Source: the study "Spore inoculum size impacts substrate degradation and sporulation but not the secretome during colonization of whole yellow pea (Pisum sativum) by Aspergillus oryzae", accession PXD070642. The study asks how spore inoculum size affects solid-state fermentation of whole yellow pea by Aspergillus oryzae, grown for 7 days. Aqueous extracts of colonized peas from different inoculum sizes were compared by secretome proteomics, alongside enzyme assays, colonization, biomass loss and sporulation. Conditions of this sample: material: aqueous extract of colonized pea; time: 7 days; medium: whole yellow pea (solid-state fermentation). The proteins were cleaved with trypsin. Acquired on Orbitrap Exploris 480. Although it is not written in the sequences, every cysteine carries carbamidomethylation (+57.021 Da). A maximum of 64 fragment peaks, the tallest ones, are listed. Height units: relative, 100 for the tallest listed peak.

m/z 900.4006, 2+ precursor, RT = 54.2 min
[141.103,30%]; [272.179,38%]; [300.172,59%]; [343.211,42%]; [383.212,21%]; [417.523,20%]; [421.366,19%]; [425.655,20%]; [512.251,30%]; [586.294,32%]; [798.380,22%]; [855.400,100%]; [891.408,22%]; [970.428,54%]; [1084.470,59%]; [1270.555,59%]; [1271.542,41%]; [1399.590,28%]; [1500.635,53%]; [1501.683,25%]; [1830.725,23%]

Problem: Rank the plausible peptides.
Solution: LWTEWNDGPDNEPAR, very high, 99%

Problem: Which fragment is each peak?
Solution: 343.21 -> y3+, 586.29 -> y5+, 798.38 -> y7+, 855.40 -> y8+, 970.43 -> y9+, 1084.47 -> y10+, 1270.56 -> y11+, 1399.59 -> y12+, 1500.64 -> y13+, 300.17 -> b2+, 383.21 -> b3-H2O+, 512.25 -> b4-H2O+, 272.18 -> a2+, 891.41 -> parent-H2O++

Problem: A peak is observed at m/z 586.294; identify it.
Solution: m/z 586.294 is labelled y5+, which refers to the last 5 residues (NEPAR), charge 1+.

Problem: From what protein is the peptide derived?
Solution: Thioredoxin reductase (AO090009000289, Q2UUJ7, Aspergillus oryzae), residues 99 to 113.

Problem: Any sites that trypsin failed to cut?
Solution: No missed cleavages.

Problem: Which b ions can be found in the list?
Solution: b2.